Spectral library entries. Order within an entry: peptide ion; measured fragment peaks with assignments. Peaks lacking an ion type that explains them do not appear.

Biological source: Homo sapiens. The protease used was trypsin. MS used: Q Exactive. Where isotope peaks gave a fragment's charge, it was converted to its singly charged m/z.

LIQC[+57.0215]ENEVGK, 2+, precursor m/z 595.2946
* 129.103:379 <y1-18>
* 130.088:134 <y1-17>
* 147.114:203 <y1>
* 186.125:125 <y2-18>
* 199.182:999 <a2>
* 204.136:503 <y2>
* 227.177:170 <b2>
* 303.205:220 <y3>
* 432.248:85 <y4>
* 473.212:160 <y8-18^2>
* 533.169:211 <int. C[+57.0215]ENE>
* 546.292:184 <y5>
* 675.334:189 <y6>
* 835.368:272 <y7>
* 945.414:118 <y8-18>
* 946.398:226 <y8-17>
* 963.426:119 <y8>
Conf.: 90%

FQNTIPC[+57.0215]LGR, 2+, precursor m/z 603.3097
* 120.082:999 <immonium F>
* 158.094:40 <y1-17>
* 175.120:138 <y1>
* 198.089:55 <int. NT-18>
* 216.099:71 <int. NT>
* 230.096:44 <int. PC[+57.0215]-28>
* 232.142:41 <y2>
* 258.092:130 <int. PC[+57.0215]>
* 259.110:121 <b2-17>
* 276.136:255 <b2>
* 371.176:71 <int. IPC[+57.0215]>
* 473.218:55 <b4-18>
* 505.255:43 <y4>
* 585.284:144 <y5-17>
* 715.396:177 <y6>
* 816.445:180 <y7>
* 913.464:117 <y8-17>
* 930.488:575 <y8>
* 1041.522:92 <y9-17>
Conf.: 99%